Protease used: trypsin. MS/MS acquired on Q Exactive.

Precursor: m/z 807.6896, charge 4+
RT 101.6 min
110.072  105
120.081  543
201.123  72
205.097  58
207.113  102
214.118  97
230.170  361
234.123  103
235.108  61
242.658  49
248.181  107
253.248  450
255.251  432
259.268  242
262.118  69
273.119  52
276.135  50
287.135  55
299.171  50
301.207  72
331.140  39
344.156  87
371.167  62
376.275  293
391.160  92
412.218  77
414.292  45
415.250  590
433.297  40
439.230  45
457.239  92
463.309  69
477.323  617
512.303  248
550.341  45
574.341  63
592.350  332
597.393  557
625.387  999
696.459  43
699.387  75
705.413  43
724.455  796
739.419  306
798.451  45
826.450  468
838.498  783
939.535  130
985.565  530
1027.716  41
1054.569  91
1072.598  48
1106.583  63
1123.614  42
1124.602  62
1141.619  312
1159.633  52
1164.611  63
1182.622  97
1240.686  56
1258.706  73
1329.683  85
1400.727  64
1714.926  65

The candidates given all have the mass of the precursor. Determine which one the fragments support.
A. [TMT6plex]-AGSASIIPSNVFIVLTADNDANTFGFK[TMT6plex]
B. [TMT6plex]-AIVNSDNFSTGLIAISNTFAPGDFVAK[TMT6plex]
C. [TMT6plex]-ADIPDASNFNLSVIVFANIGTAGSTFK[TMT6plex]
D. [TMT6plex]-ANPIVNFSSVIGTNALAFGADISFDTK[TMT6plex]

D: [TMT6plex]-ANPIVNFSSVIGTNALAFGADISFDTK[TMT6plex]. Series b and y, matched ions: 2 for A, 3 for B, 2 for C and 21 for D.

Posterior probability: 99%
Labelled peaks: 376.275 (y1), 477.323 (y2), 592.350 (y3), 739.419 (y4), 826.450 (y5), 939.535 (y6), 1054.569 (y7), 1182.622 (y9), 1329.683 (y10), 1400.727 (y11), 301.207 (b1), 415.250 (b2), 512.303 (b3), 625.387 (b4), 724.455 (b5), 838.498 (b6), 985.565 (b7), 1072.598 (b8), 1159.633 (b9), 1258.706 (b10), 1714.926 (b15), 574.341 (y3-18), 1164.611 (y9-18), 1141.619 (b9-18), 1240.686 (b10-18), 597.393 (a4), 696.459 (a5), 201.123 (int IS), 205.097 (int FG), 207.113 (int FS-28), 214.118 (int VN), 234.123 (int NF-28), 235.108 (int FS), 262.118 (int NF), 273.119 (int GTN), 276.135 (int AFG), 287.135 (int TNA), 299.171 (int NAL), 344.156 (int GTNA), 391.160 (int FGAD), 120.081 (imm(F)), 230.170 (whole tag)